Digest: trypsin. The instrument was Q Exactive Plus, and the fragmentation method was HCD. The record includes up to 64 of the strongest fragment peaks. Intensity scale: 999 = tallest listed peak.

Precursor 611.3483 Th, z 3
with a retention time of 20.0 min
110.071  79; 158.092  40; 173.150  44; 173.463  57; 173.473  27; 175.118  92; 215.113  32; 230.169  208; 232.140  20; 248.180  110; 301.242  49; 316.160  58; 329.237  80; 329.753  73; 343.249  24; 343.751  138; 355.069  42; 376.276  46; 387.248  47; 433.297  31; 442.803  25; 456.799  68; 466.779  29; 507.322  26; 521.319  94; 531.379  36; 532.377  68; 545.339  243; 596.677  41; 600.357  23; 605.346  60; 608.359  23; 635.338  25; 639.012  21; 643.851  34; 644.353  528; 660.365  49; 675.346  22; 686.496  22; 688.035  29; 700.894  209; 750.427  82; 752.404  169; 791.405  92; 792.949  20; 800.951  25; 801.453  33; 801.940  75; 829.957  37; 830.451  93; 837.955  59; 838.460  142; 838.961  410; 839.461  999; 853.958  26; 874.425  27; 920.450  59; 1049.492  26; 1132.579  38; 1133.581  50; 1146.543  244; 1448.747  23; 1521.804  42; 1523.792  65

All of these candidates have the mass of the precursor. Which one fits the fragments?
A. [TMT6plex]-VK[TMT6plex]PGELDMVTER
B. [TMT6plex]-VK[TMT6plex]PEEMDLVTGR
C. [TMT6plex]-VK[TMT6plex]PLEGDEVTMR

(B)

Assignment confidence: high, 99%
Peak identities: y1-NH3 = 158.09, y1 = 175.12, y2-NH3 = 215.11, cleaved tag = 230.17, y2 = 232.14, a1 = 301.24, y3-NH3 = 316.16, b1 = 329.24, b2 2+ = 343.75, b4 2+ = 456.80, b5 2+ = 521.32, y5 = 545.34, prec-H2O 3+ = 605.35, b7 2+ = 644.35, y6 = 660.37, b2 = 686.50, b8 2+ = 700.89, b9 2+ = 750.43, y11 2+ = 752.40, y7 = 791.41, b10 2+ = 800.95, b10 2+ isotope = 801.45, y8 = 920.45, y9 = 1049.49, y10 = 1146.54